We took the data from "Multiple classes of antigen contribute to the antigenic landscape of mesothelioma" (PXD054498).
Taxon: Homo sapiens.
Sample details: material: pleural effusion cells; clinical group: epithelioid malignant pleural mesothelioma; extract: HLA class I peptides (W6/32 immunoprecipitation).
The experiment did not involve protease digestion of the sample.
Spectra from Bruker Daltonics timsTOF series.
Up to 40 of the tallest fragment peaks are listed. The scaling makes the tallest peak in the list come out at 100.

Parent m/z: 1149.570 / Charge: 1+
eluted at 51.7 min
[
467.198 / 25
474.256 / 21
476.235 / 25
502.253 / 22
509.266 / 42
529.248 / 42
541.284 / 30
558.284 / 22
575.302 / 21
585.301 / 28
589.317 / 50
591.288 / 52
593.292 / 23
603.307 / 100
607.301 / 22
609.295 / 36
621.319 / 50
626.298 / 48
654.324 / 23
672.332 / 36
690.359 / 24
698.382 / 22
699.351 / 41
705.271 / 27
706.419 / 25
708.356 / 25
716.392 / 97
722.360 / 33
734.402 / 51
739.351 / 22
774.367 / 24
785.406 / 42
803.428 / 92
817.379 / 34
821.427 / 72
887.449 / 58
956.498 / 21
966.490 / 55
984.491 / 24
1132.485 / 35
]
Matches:
1. VYIGSTLSYF (high)
Modifications: none; Theoretical neutral mass: 1148.5754 Da; Explained intensity: 49%; Species: Homo sapiens; Order taken from the database: V1-Y2, G4-T6
Ions assigned: 529.248 (y4+), 774.367 (y7+), 887.449 (y8+), 621.319 (b6+), 734.402 (b7+), 821.427 (b8+), 984.491 (b9+), 699.351 (y6-H2O+), 502.253 (b5-H2O+), 603.307 (b6-H2O+), 716.392 (b7-H2O+), 803.428 (b8-H2O+), 966.490 (b9-H2O+), 956.498 (a9+)